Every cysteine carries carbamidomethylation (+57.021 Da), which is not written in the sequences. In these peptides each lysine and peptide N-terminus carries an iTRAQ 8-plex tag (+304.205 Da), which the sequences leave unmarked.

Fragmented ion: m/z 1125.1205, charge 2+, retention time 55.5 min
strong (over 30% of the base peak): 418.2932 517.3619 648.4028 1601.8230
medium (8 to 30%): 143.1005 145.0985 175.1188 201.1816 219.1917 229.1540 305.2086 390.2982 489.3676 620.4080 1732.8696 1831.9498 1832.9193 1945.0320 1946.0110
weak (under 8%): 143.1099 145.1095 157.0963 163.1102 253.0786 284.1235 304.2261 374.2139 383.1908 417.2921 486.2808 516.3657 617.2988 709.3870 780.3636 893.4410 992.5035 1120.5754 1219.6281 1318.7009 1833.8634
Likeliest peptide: LVMPGEVVQVLYGGEQAR
Estimated probability: 99%
Modifications: only the fixed ones; Elemental formula: C93[13C]7H165N26[15N]O29S; Calculated mass: 2248.2192 Da; Mass error: +3.2 ppm; From protein: ubiquitinyl hydrolase 1 (C7M84_015160, A0A3R7PCN4); Protein's organism: Penaeus vannamei; Residues whose order the peaks leave open: P4-E6, G13-E15, Q16-A17
Ion assignments: 175.1188 (y1), 374.2139 (y3), 617.2988 (y6), 780.3636 (y7), 893.4410 (y8), 992.5035 (y9), 1120.5754 (y10), 1219.6281 (y11), 1318.7009 (y12), 1601.8230 (y15), 1732.8696 (y16), 1831.9498 (y17), 418.2932 (b1), 517.3619 (b2), 648.4028 (b3), 390.2982 (a1), 489.3676 (a2), 620.4080 (a3), 284.1235 (int PGE), 383.1908 (int PGEV)

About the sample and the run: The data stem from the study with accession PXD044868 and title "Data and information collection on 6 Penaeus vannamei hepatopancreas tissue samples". The sample analysed here came from Penaeus vannamei. Sample details: material: hepatopancreas; treatment: white spot syndrome virus infection; time: 12 h post infection. Digest: trypsin. Instrument used: Q Exactive HF.